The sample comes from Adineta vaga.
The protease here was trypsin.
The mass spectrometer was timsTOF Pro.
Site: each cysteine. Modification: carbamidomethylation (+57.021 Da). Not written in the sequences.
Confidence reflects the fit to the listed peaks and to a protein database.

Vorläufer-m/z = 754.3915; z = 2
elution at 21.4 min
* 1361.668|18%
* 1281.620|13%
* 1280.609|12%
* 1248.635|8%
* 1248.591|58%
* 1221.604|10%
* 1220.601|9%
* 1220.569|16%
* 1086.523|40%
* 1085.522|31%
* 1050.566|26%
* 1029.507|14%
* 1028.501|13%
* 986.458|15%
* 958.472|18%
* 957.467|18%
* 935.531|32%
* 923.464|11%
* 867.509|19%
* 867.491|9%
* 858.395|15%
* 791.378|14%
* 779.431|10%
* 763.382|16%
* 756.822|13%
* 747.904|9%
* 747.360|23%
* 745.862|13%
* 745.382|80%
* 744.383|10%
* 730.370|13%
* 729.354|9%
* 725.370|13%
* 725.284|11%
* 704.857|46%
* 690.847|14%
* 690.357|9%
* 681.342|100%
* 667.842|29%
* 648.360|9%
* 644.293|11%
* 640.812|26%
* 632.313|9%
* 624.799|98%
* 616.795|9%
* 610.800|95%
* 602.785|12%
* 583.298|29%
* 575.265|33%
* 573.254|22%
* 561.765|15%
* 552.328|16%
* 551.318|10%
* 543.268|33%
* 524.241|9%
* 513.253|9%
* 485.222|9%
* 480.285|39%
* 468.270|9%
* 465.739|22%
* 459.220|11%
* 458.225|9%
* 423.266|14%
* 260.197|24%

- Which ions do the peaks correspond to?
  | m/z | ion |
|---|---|
| 260.197 | y2 +IK |
| 423.266 | y3 +Y |
| 480.285 | y4 +G |
| 551.318 | y5 +A |
| 779.431 | y7 +EV |
| 935.531 | y8 +R |
| 468.270 | y8++ |
| 1050.566 | y9 +D |
| 583.298 | y10++ +D |
| 1280.609 | y11 +D |
| 640.812 | y11++ |
| 704.857 | y12++ +K |
| 458.225 | b4 |
| 573.254 | b5 +D |
| 729.354 | b6 +R |
| 858.395 | b7 +E |
| 957.467 | b8 +V |
| 1028.501 | b9 +A |
| 1085.522 | b10 +G |
| 543.268 | b10++ |
| 1248.591 | b11 +Y |
| 624.799 | b11++ |
| 1361.668 | b12 +I |
| 681.342 | b12++ |
| 1220.601 | a11 |
| 745.382 | p-H2O++ |
| 958.472 | b8 M+1 |
| 1029.507 | b9 M+1 |
| 1086.523 | b10 M+1 |
| 1221.604 | a11 M+1 |
| 1281.620 | y11 M+1 |

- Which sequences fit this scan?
  VKDDDREVAGYIK
Chance of being right: 0.99

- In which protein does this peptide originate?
  Carboxypeptidase (XAT740_LOCUS53918, A0A816EBW6, Adineta ricciae), residues 415 to 427 (shared; other genes: 1).

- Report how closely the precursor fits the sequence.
  Calculated m/z 754.3912 implies an error of +0.4 ppm.

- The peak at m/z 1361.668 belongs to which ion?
  m/z 1361.668: b12, the first 12 residues (VKDDDREVAGYI), charge 1+.